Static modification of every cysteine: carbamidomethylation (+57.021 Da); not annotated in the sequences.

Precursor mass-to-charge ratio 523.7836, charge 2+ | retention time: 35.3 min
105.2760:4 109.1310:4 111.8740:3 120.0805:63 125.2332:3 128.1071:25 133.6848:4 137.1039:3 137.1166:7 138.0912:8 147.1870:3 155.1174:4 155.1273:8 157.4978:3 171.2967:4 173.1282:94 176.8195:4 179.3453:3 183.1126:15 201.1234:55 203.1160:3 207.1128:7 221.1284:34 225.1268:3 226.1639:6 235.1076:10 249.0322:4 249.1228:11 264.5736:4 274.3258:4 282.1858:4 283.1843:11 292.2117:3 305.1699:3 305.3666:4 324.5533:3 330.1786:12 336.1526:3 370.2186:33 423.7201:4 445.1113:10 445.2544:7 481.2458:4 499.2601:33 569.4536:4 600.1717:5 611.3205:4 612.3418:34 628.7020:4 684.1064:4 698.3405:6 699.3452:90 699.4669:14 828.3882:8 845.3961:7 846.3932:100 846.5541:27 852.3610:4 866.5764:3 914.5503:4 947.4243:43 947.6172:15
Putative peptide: VTFSIESGAK[+8.0142] (confident)
Elemental formula: C40[13C]6H75N9[15N]2O16; Intensity explained: 49%; Cleavages seen: 7 of 9; Taxon: Escherichia coli; Observed mass: 1045.553 Da; Residues the ladder does not order: V1-T2, F3-S4
Ions assigned: a2 at 173.1282, immonium F at 120.0805, b2 at 201.1234, TF-CO internal at 221.1284, y6 at 612.3418, y5 at 499.2601, y4 at 370.2186, b2-H2O at 183.1126, b3-H2O at 330.1786, TF internal at 249.1228, y3 at 283.1843, FS internal at 235.1076, y1 at 155.1273, y1-H2O at 137.1166, FS-CO internal at 207.1128, y2 at 226.1639, y5-H2O at 481.2458, y8++ at 423.7201, TFS internal at 336.1526

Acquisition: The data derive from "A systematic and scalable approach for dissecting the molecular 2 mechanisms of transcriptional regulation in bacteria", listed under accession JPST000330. Organism: Escherichia coli. The protease used was trypsin. How were the spectra acquired? On LTQ Orbitrap Elite, using HCD.